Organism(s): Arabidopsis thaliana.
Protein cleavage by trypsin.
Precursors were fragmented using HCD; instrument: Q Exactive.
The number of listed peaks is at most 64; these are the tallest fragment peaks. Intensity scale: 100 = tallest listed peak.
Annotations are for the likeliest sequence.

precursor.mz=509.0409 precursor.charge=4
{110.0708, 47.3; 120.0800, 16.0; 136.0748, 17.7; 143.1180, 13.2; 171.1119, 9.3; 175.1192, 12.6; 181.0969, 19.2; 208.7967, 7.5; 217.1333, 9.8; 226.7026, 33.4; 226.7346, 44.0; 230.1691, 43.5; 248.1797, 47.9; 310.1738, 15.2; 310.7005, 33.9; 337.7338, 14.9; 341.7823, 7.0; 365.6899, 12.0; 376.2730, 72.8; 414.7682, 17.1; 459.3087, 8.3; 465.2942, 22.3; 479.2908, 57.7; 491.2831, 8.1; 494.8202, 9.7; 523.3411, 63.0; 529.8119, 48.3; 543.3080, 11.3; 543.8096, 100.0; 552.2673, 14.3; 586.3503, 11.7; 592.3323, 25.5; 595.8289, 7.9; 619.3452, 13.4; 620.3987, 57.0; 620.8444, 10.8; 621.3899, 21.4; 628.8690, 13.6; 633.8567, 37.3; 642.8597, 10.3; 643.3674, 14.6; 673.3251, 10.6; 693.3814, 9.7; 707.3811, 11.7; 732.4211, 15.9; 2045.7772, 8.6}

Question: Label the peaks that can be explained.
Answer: imm(F) = 120.0800, intact tag = 230.1691, y3^2 = 310.7005, b2^2 = 337.7338, y1 = 376.2730, b4^2 = 414.7682, b5^2 = 479.2908, y2 = 523.3411, b6^2 = 543.8096, b7^2 = 592.3323, y3 = 620.3987, b8-H2O^2 = 633.8567, b8^2 = 642.8597, b8^2 13C = 643.3674, b9^2 = 707.3811

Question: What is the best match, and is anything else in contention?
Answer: (+229.16)-SK(+229.16)PGEEPTEPFK(+229.16)
Est. probability: 0.99

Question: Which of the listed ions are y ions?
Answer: y1, y2 and y3.